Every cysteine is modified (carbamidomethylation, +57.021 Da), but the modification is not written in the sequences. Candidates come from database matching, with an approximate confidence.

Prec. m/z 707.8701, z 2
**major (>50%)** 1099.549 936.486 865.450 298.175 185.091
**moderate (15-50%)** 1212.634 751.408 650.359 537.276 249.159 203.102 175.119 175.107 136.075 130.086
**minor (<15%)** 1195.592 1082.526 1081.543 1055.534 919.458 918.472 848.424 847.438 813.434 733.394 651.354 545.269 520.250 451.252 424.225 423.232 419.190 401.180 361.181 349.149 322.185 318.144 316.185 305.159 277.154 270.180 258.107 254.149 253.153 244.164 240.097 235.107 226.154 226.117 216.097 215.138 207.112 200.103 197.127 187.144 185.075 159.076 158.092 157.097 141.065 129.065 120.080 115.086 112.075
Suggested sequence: TTIYANTINTFR 99%
Modifications: none; Molecular formula: C63H99N17O20; Theoretical neutral mass: 1413.7252 Da; Explained intensity: 86%; Bonds covered: 10 of 11; From protein: EGF-containing fibulin-like extracellular matrix protein 1 (EFEMP1, Q12805); Position in protein: 416-427; Taxon: Homo sapiens
Matched peaks:
m/z 120.080: imm F
m/z 136.075: imm Y
m/z 158.092: y1-NH3
m/z 175.107: a2
m/z 175.119: y1
m/z 185.091: b2-H2O
m/z 187.144: internal TI-CO
m/z 197.127: internal TI-H2O
m/z 203.102: b2
m/z 207.112: internal YA-CO
m/z 215.138: internal TI
m/z 216.097: internal NT
m/z 235.107: internal YA
m/z 249.159: internal IY-CO
m/z 277.154: internal IY
m/z 298.175: b3-H2O
m/z 305.159: y2-NH3
m/z 316.185: b3
m/z 322.185: y2
m/z 349.149: internal YAN
m/z 423.232: y3
m/z 424.225: y7-H2O++
m/z 520.250: y4-NH3
m/z 537.276: y4
m/z 650.359: y5
m/z 733.394: y6-H2O
m/z 751.408: y6
m/z 847.438: y7-H2O
m/z 848.424: y7-NH3
m/z 865.450: y7
m/z 918.472: y8-H2O
m/z 919.458: y8-NH3
m/z 936.486: y8
m/z 1081.543: y9-H2O
m/z 1082.526: y9-NH3
m/z 1099.549: y9
m/z 1212.634: y10

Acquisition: Material from Homo sapiens was analysed. Recorded for this sample: material: urine; clinical group: healthy; extract: protein fraction (ultrafiltration retentate, digested); fraction: fraction 3-5; method: LC-MS/MS, Q Exactive. Ions fragmented via HCD.